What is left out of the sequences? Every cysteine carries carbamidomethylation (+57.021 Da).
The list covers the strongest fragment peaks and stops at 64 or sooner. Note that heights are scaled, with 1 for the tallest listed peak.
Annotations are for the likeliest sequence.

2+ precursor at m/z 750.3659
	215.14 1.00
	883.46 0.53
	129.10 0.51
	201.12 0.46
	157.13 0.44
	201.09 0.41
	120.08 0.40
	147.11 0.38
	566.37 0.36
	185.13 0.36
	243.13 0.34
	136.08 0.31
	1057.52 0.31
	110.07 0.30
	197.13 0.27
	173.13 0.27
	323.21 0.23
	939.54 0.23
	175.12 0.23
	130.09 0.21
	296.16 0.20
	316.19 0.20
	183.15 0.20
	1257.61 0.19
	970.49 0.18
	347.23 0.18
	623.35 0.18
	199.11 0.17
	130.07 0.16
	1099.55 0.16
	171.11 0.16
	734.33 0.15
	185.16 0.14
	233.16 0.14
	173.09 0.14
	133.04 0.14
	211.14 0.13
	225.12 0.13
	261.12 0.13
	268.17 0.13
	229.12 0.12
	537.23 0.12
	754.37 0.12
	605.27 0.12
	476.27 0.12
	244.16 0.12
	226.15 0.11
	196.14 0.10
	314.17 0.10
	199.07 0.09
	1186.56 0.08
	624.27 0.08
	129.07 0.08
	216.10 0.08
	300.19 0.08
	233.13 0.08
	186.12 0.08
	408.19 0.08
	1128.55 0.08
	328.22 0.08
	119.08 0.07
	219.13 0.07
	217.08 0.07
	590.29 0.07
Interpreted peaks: 147.11 y1 +K, 347.23 y3 +SL, 476.27 y4 +E, 623.35 y5 +F, 883.46 y7 +PY, 970.49 y8 +S, 1057.52 y9 +S, 1186.56 y10 +E, 1257.61 y11 +A, 243.13 b2 +EL, 314.17 b3 +A, 129.10 y1-18, 130.09 y1-17, 225.12 b2-18, 296.16 b3-18, 215.14 a2, 408.19 internal PYF, 624.27 internal PYFES, 120.08 imm(F), 136.08 imm(Y)
Rank 1: ELAESSPYFESLK
Estimated probability: 99%
Mods: none | Elemental formula: C68H102N14O24 | Theoretical neutral mass: 1498.7191 Da | Matched intensity: 43% | Cleavages seen: 9 of 12 | Measured neutral mass: 1498.717 Da | Residues the ladder does not order: E1-L2, P7-Y8, S11-L12

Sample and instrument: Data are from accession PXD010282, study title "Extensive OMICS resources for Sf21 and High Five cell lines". Organisms in this study: Spodoptera frugiperda and Trichoplusia ni. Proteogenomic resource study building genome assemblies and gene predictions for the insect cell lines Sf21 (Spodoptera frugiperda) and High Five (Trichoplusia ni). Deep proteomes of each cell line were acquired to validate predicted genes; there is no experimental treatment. Digest: trypsin. Charge deconvolution was applied to those fragments whose charge was readable.